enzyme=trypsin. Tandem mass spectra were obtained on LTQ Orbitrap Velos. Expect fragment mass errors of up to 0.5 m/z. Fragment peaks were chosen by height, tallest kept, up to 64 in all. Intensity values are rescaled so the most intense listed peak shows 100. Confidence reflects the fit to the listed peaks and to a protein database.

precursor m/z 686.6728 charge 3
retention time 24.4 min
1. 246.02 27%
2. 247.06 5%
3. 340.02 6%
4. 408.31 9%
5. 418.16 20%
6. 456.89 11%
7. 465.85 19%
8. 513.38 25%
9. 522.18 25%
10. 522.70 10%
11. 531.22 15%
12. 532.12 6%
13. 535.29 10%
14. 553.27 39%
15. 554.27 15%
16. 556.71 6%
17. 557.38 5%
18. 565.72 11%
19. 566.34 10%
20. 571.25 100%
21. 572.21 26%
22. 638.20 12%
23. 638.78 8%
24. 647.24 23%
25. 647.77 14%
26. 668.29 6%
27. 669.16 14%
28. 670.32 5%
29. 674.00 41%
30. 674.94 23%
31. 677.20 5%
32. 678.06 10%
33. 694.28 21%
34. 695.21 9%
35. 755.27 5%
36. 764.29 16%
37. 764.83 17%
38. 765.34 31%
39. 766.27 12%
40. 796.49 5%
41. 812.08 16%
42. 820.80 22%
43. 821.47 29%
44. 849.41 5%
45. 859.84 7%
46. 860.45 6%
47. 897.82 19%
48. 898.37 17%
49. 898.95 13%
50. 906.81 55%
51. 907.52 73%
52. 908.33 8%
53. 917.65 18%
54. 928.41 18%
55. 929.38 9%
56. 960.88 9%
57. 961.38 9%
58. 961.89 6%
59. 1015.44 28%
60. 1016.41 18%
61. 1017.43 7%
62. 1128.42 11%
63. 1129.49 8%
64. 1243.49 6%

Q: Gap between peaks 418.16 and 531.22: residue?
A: The gap comes to 113.06. The residue that fits is leucine or isoleucine (L/I), residue mass 113.08.

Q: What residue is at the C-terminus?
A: Arginine [R].

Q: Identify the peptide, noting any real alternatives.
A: HSDKPLHDISYAYLGDAR - confident

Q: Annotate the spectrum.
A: y2 246.02, b3 340.02, b7++ 408.31, y4 418.16, b8++ 465.85, b9++ 522.18, y5 531.22, y5 13C 532.12, b10++ 565.72, b11-NH3++ or b11-H2O++ 638.78, b11++ 647.24, b12-H2O++ 674.00, y6-NH3 677.20, y6 694.28, y6 13C 695.21, b13-H2O++ 755.27, b13++ 764.83, y7 765.34, y7 13C 766.27, b14-H2O++ 812.08, b14++ 820.80, b15++ 849.41, y15++ 859.84, b16-NH3++ or b16-H2O++ 898.37, b16++ 906.81, y16++ 917.65, y8 928.41, y8 13C 929.38, y17++ 961.38, y9 1015.44, y9 13C 1016.41, y10 1128.42, y10 13C 1129.49, y11 1243.49

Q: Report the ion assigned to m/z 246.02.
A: At m/z 246.02: y2, corresponding to the last 2 residues (AR), charge 1+.

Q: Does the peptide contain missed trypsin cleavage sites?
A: No.